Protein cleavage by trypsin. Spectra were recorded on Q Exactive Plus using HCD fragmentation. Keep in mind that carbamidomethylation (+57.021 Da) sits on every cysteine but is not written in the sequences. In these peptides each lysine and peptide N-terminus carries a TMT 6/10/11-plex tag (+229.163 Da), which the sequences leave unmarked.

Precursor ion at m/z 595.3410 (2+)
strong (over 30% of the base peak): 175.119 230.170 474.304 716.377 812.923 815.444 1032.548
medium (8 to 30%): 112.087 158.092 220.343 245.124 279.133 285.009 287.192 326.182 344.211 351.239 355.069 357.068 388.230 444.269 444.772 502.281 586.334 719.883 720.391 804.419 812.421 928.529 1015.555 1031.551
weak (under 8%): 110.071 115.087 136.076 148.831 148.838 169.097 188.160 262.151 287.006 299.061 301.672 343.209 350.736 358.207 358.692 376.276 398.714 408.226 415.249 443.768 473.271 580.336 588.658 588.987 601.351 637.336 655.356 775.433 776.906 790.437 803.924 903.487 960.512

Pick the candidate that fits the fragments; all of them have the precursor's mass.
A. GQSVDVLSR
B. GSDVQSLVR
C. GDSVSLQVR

A. For the b and y ions, the match counts are 13 for A, 6 for B and 4 for C.

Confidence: very strong
Fragment annotation: imm R-17 (112.087) | y1-17 (158.092) | y1 (175.119) | intact tag (230.170) | y2-17 (245.124) | y2 (262.151) | b1 (287.192) | y3-17 (358.207) | b2 (415.249) | y4 (474.304) | b3 (502.281) | precursor-18(2+) (586.334) | b4 (601.351) | b5 (716.377) | y7 (775.433) | b6 (815.444) | y8 (903.487) | b7 (928.529) | b8 (1015.555)